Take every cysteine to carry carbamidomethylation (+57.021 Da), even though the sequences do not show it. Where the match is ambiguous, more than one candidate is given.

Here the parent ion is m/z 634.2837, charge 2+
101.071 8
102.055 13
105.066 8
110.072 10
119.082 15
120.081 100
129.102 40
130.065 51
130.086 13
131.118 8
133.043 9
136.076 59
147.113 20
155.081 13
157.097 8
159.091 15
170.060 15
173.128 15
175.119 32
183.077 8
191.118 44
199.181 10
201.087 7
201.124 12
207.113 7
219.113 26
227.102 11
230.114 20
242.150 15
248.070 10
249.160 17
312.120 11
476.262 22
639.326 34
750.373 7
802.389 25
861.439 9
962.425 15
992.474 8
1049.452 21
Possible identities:
- FASCYYGPFR (prob. 0.99)
Modifications: only the fixed ones
Elemental formula: C60H78N14O15S
Theoretical neutral mass: 1266.5492 Da
Error: +2.9 ppm
Observed mass: 1266.553 Da
Order not shown by the fragments: F1-A2, G7-F9
Peak annotations: imm(F) at 120.081, imm(Y) at 136.076, a2 at 191.118, y5 at 639.326, y1 at 175.119, b2 at 219.113, y6 at 802.389, y4 at 476.262, y8 at 1049.452, y7 at 962.425, int. GP at 155.081, int. SC at 248.070, imm(C(cam)) at 133.043

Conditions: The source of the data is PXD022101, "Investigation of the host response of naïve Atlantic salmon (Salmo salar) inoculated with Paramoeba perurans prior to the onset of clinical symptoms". Material from Salmo salar was analysed. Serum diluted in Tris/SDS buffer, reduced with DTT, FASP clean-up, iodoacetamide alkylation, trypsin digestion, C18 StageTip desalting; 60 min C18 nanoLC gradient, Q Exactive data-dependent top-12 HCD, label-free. The sample: material: blood serum. The protease used was trypsin. Run on Q Exactive, fragmented with HCD.